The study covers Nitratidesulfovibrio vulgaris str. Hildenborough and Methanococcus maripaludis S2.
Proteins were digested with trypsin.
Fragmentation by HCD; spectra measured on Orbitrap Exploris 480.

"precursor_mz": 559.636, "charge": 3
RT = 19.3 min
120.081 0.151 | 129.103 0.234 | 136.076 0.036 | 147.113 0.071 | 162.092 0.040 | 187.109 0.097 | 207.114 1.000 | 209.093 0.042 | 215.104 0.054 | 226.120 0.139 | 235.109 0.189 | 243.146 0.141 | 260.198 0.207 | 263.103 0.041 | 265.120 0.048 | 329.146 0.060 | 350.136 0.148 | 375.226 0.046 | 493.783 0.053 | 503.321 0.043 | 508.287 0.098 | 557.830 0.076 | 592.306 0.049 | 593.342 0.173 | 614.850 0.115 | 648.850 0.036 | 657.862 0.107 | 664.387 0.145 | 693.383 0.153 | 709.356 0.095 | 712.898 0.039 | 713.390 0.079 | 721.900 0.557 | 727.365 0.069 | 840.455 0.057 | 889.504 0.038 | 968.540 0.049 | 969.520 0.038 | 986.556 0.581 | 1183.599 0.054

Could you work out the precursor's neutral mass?
Mass (neutral) 1675.886 Da, computed as (m/z − 1.00728) × 3.

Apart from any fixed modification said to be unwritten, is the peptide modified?
None to report.

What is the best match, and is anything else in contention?
SFDVNKPGSEIKDLK (99%)

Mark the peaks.
207.114 a2
986.556 y9
721.900 y13++
129.103 y1-H2O
260.198 y2
235.109 b2
120.081 immonium F
350.136 b3
664.387 y12++
243.146 internal NK
614.850 y11++
187.109 internal DV-CO
709.356 b13++
713.390 y13-NH3++
557.830 y10++
147.113 y1
329.146 internal DVN
215.104 internal DV
493.783 y9++
968.540 y9-H2O
375.226 y3
503.321 y4
263.103 internal FD
712.898 y13-H2O++
889.504 y8

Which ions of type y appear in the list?
y1, y2, y3, y4, y8, y9, y10, y11, y12 and y13.

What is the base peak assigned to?
The peak at m/z 207.114 comes from a2, that is, the first 2 residues (SF), charge 1+, minus CO.

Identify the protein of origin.
Translation initiation factor 2 subunit gamma (eif2g, Q6LXY6, Methanococcus maripaludis), residues 217 to 231.

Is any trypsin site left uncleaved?
1 missed: after K12.